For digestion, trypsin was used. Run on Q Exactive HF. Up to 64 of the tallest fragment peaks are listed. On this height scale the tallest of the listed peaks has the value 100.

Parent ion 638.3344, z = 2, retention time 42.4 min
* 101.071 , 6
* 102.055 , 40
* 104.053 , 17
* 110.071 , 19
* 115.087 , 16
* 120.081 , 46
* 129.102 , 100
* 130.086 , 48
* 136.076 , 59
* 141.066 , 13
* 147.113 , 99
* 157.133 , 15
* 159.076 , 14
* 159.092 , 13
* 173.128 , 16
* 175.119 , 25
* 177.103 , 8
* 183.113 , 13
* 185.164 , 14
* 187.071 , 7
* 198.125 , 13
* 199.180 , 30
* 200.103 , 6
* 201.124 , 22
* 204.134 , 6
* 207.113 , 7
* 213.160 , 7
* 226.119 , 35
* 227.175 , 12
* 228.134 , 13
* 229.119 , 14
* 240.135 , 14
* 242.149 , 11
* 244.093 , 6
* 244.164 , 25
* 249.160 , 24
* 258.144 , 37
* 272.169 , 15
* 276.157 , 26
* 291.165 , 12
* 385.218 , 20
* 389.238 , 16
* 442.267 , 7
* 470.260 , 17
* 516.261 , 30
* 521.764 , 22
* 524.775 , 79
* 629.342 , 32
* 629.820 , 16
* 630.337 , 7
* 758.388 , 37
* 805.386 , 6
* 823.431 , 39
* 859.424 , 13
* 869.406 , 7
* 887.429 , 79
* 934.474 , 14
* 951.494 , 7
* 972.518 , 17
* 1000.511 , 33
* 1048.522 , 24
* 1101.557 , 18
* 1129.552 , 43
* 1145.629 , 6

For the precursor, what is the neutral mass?
Multiplying (m/z − 1.00728) by 2 gives a neutral mass of 1274.654 Da.

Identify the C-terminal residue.
K, that is, lysine.

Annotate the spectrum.
102.055 -> immonium E, 104.053 -> immonium M, 129.102 -> y1-H2O, 130.086 -> y1-NH3, 147.113 -> y1, 258.144 -> y2-H2O, 276.157 -> y2, 385.218 -> b3, 389.238 -> y3, 516.261 -> b4, 629.342 -> b5, 629.820 -> parent-NH3 2+, 758.388 -> b6, 869.406 -> b7-H2O, 887.429 -> b7, 972.518 -> a8, 1000.511 -> b8, 1101.557 -> y9-H2O, 1129.552 -> b9

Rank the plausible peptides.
{"RIDMIEELEK": "99%"}

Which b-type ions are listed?
b3, b4, b5, b6, b7, b8 and b9.